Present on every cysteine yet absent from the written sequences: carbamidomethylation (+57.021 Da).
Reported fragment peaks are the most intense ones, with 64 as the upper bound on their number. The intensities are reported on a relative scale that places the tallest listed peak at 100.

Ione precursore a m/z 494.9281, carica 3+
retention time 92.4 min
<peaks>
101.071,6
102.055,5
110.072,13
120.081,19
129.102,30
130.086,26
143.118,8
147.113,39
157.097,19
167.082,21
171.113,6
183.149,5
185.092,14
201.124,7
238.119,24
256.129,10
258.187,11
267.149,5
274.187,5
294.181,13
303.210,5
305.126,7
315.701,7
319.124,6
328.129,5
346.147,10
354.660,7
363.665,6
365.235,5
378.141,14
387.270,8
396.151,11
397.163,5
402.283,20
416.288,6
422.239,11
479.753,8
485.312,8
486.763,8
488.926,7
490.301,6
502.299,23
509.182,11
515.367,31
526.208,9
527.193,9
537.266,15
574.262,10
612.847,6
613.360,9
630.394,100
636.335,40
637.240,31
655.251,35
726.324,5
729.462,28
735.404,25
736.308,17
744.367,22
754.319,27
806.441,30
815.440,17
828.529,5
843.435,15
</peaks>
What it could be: {"EEHMQVVDLVRK": "99%"}
Modifications: none
Precursor error: -2.4 ppm
Source protein: Na(+)/H(+) exchange regulatory cofactor NHE-RF3 (PDZK1, Q5T2W1)
Location: 66-77
Measured neutral mass: 1481.762 Da
Matched peaks: y1 147.113 | y2 303.210 | y3 402.283 | y4 515.367 | y4(2+) 258.187 | y5 630.394 | y5(2+) 315.701 | y6 729.462 | y6(2+) 365.235 | y7 828.529 | y10(2+) 612.847 | b3 396.151 | b4 527.193 | b5 655.251 | b5(2+) 328.129 | b6 754.319 | y1-H2O 129.102 | y1-NH3 130.086 | b3-H2O 378.141 | b4-H2O 509.182 | b5-H2O 637.240 | b5-H2O(2+) 319.124 | b6-H2O 736.308 | a1 102.055 | a6 726.324 | p-H2O(3+) 488.926 | internal HMQ 397.163 | internal EHMQ 526.208 | immonium Q 101.071 | immonium H 110.072

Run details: Sampled organism(s): Homo sapiens. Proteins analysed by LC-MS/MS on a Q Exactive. The sample: method: Q Exactive, LC-MS/MS. The digest was prepared with trypsin. Fragmentation = HCD.